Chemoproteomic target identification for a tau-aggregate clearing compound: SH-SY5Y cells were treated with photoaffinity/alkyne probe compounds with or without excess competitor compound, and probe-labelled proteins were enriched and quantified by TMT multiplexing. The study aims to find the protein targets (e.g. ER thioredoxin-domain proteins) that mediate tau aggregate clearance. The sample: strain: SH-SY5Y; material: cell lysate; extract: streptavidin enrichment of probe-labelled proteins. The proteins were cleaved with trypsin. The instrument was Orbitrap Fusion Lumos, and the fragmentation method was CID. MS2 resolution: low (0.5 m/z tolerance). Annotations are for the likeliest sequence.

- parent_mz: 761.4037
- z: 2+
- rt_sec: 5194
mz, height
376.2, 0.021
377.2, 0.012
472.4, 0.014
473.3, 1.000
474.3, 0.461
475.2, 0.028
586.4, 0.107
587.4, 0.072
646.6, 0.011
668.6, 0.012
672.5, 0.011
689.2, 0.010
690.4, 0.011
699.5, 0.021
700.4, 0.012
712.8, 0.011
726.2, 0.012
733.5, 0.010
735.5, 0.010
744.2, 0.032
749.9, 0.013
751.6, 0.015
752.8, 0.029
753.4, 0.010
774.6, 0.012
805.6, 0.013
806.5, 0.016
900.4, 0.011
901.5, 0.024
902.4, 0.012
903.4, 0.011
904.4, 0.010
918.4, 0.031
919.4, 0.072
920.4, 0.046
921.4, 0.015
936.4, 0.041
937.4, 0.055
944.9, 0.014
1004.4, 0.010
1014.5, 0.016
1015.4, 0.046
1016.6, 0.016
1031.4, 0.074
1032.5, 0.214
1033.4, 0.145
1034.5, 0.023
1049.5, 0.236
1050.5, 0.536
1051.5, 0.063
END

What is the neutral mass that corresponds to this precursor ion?
Neutral mass = 2 × (m/z − 1.00728) = 1520.793 Da.

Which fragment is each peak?
ion	m/z
y_1 +K(tmt)	376.2
y_2 +P	473.3
y_3 +I	586.4
y_4 +L	699.5
y_7 +DSN	1015.4
b_8	936.4
b_9 +I	1049.5
b_8-H2O	918.4
b_8-NH3	919.4
b_9-H2O	1031.4
b_9-NH3	1032.5
y_4 isotope	700.4
b_8-NH3 isotope	920.4
y_7 isotope	1016.6
b_9-NH3 isotope	1033.4

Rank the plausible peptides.
  ETFEDSNLIPK(tmt): 99%

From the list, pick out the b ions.
b8 and b9.

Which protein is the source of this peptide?
Asparagine synthetase [glutamine-hydrolyzing] (ASNS, P08243), residues 450 to 460.